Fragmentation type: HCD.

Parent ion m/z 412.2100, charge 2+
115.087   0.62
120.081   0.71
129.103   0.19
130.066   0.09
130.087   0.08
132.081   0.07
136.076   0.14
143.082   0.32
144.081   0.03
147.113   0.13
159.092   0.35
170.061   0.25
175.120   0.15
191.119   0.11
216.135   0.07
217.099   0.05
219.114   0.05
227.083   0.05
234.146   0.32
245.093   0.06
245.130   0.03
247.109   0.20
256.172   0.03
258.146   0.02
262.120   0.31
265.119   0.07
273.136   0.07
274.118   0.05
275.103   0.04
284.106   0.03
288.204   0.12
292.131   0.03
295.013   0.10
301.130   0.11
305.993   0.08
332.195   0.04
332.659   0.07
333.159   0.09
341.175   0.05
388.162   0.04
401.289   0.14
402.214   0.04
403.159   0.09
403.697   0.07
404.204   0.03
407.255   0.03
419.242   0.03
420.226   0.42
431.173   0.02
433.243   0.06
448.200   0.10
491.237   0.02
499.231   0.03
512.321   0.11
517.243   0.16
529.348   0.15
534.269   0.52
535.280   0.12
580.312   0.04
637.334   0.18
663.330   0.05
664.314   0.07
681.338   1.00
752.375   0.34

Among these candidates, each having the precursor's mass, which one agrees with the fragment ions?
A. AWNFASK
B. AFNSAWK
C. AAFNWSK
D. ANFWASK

AAFNWSK, option C. Matches among the b and y ions: 3 for A, 4 for B, 8 for C and 4 for D.

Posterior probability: 99%
Peak annotations:
147.113,y1+
234.146,y2+
420.226,y3+
534.269,y4+
681.338,y5+
341.175,y5++
752.375,y6+
143.082,b2+
129.103,y1-H2O+
130.087,y1-NH3+
216.135,y2-H2O+
402.214,y3-H2O+
517.243,y4-NH3+
663.330,y5-H2O+
664.314,y5-NH3+
332.659,y5-NH3++
115.087,a2+
403.697,precursor-NH3++
191.119,internal AF-CO
219.114,internal AF
262.120,internal FN
273.136,internal NW-CO
274.118,internal WS
301.130,internal NW
333.159,internal AFN
388.162,internal NWS
448.200,internal FNW
120.081,imm F
159.092,imm W